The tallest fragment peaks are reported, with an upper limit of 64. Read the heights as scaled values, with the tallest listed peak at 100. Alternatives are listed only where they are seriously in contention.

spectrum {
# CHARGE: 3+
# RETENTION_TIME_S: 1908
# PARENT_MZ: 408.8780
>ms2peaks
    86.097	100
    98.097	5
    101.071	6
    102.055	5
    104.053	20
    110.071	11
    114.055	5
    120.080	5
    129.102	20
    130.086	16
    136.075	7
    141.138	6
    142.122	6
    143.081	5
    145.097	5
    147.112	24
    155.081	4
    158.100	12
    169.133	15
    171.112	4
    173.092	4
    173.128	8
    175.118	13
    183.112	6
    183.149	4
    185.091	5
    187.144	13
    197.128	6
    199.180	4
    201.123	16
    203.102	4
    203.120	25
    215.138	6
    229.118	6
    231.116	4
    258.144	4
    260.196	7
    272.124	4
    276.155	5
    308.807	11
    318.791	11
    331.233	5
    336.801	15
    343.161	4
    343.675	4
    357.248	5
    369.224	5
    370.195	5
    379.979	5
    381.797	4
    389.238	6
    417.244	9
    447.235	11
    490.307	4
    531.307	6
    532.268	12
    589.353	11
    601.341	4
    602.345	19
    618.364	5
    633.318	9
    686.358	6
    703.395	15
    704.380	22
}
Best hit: MVTPGHAC[Propionamide]PIK, 0.90
Monoisotopic mass: 1223.6155 Da
Precursor mass error: -2.7 ppm
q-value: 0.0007
Protein match: Fructose-bisphosphate aldolase C (ALDOC, P09972)
Species: Homo sapiens
Termini: one end was not made by the enzyme
Order not shown by the fragments: M1-V2, P4-G5, H6-C8
Annotation: 147.11 [y1+ +K]; 260.20 [y2+ +I]; 357.25 [y3+ +P]; 370.20 [y6++ +HAC[Propionamide]]; 447.24 [y8++ +PG]; 231.12 [b2+ +MV]; 129.10 [y1-H2O+]; 130.09 [y1-NH3+]; 203.12 [a2+]; 86.10 [imm. L/I]; 104.05 [imm. M]; 110.07 [imm. H]

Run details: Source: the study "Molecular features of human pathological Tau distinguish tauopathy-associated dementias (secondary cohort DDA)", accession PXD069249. Species: Homo sapiens. The protein sample was treated with trypsin for digestion. Spectra were acquired by HCD fragmentation; the instrument was Q Exactive HF.